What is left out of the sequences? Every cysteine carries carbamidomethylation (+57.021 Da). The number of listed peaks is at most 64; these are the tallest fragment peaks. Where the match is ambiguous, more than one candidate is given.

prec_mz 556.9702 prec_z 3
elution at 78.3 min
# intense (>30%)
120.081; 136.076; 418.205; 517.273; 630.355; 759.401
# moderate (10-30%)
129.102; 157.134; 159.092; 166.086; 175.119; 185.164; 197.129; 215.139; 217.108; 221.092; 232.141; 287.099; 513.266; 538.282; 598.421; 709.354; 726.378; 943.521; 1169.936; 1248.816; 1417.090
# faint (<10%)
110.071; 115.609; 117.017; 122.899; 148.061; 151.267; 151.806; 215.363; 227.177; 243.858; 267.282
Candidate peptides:
  DGNLLNVAIELVGEGR (99%)
Molecular formula: C71H121N21O25
Share of listed intensity explained: 50%
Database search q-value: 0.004
Order not fixed by the main ion series: D1-N3, N6-V7, A8-I9, G13-E14
Interpreted peaks:
175.119 y1+
227.177 internal LL
232.141 y2+
287.099 b3+
418.205 y4+
513.266 b5+
517.273 y5+
630.355 y6+
709.354 b7-NH3+
726.378 b7+
759.401 y7+
943.521 y9+

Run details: Digestion was done with trypsin. The peptides were measured on Orbitrap Exploris 480.